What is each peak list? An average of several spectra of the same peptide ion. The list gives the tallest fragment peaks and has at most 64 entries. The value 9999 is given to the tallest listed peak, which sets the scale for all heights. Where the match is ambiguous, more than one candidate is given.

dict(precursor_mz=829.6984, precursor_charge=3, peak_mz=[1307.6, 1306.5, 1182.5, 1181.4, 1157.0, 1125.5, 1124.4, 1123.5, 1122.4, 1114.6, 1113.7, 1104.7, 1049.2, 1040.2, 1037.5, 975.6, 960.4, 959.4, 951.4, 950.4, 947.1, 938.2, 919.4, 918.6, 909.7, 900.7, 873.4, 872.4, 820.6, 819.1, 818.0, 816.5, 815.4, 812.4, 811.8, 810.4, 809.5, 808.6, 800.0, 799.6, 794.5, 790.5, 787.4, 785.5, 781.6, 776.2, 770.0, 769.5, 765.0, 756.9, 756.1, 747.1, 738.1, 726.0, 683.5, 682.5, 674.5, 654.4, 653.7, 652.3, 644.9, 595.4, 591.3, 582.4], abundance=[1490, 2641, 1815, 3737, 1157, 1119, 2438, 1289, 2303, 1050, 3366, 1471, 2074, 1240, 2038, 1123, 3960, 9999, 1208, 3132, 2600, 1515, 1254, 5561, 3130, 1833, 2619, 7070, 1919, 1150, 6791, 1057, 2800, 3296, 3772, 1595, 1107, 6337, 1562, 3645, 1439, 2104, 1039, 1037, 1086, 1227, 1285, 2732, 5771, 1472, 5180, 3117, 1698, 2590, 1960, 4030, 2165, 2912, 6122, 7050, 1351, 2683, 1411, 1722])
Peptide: RPTNSSSGYSSGPSYSGYGGFESR
Match confidence: 0.99
Mods: none; Chemical formula: C105H151N31O40; Bond coverage: 14 of 23; Protein: ATP-dependent RNA helicase ded1 (ded1, O13370); Location: 596-619
Assignments:
| m/z | ion |
|---|---|
| 582.4 | b12-18^2 |
| 591.3 | b12^2 |
| 595.4 | y5 |
| 652.3 | y6 |
| 653.7 | y12^2 |
| 682.5 | y13^2 |
| 726.0 | y14^2 |
| 765.0 | b15^2 |
| 769.5 | y15^2 |
| 787.4 | b8 |
| 808.6 | b16^2 |
| 815.4 | y7 |
| 816.5 | y7 isotope |
| 872.4 | y8 |
| 873.4 | y8 isotope |
| 918.6 | b18^2 |
| 947.1 | b19^2 |
| 950.4 | b9 |
| 951.4 | b9 isotope |
| 959.4 | y9 |
| 960.4 | y9 isotope |
| 975.6 | b20^2 |
| 1037.5 | b10 |
| 1049.2 | b21^2 |
| 1113.7 | b22^2 |
| 1122.4 | y10 |
| 1123.5 | y10 isotope |
| 1124.4 | b11 |
| 1125.5 | b11 isotope |
| 1157.0 | b23^2 or y23-18^2 |
| 1181.4 | b12 |
| 1182.5 | b12 isotope |
| 1306.5 | y12 |
| 1307.6 | y12 isotope |

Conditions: Species of origin: Schizosaccharomyces pombe. Ions fragmented via CID. Fragments were measured at unit resolution, so match them within 0.5 m/z.